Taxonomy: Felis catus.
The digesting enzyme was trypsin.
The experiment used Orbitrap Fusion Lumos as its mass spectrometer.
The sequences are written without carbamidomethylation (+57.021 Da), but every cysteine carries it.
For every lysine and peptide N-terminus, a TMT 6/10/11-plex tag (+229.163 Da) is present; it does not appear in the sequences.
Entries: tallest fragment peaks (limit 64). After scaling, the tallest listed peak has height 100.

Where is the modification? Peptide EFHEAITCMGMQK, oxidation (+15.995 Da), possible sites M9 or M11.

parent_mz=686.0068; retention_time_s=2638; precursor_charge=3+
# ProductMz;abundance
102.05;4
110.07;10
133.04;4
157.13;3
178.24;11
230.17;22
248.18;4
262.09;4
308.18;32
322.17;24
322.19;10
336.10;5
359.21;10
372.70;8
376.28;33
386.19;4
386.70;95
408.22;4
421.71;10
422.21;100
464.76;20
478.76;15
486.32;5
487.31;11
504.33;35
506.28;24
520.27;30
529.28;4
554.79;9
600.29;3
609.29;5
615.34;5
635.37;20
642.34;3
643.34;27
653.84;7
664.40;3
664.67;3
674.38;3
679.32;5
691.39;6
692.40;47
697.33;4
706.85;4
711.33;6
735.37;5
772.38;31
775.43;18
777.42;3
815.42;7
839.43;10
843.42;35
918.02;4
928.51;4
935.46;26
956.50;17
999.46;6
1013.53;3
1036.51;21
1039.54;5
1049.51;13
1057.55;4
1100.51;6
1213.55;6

A fit to y3 at 635.37, y4 at 692.40 and b10++ at 711.33 is obtained with M9 and not with M11. Assigned site M9: EFHEAITCM(+15.99)GMQK.

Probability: 0.99
Assigned peaks:
376.28  y1
504.33  y2
635.37  y3
692.40  y4
839.43  y5
999.46  y6
1100.51  y7
359.21  b1
506.28  b2
643.34  b3
322.17  b3++
772.38  b4
386.70  b4++
843.42  b5
422.21  b5++
956.50  b6
478.76  b6++
1057.55  b7
529.28  b7++
609.29  b8++
711.33  b10++
486.32  y2-H2O
487.31  y2-NH3
674.38  y4-H2O
775.43  y5-CH4SO
935.46  y6-CH4SO
1036.51  y7-CH4SO
1039.54  b7-H2O
520.27  b7-H2O++
600.29  b8-H2O++
615.34  a3
815.42  a5
928.51  a6
664.67  parent-CH4SO+++
262.09  internal TC
336.10  internal M(+15.99)GM
102.05  imm(E)
110.07  imm(H)
133.04  imm(C(cam))
230.17  whole tag